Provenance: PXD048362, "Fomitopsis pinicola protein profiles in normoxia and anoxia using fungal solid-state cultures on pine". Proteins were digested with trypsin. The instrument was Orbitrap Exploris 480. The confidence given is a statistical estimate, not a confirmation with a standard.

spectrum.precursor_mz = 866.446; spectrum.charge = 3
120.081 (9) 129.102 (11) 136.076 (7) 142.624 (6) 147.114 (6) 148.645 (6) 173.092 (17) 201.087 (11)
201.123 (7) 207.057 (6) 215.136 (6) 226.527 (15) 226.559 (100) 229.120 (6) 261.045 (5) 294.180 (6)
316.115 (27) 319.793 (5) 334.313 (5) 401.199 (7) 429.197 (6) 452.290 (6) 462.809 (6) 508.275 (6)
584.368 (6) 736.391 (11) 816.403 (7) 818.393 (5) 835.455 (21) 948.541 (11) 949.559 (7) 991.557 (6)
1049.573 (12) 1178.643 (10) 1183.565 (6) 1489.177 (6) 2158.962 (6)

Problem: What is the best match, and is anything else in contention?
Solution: {"AEDLYDKEKVDLETIVVEDVFK": "99%"}

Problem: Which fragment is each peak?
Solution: 120.081 is F immonium, 129.102 is y1-H2O, 136.076 is Y immonium, 147.114 is y1, 173.092 is a2, 201.087 is b2, 201.123 is int DL-CO, 229.120 is int DL, 294.180 is y2, 316.115 is b3, 429.197 is b4, 508.275 is y4, 736.391 is y6, 816.403 is b14-H2O²⁺, 835.455 is y7, 948.541 is y8, 1049.573 is y9, 1178.643 is y10

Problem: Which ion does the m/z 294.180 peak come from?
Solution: m/z 294.180 is assigned as y2, that is, the last 2 residues (FK), charge 1+.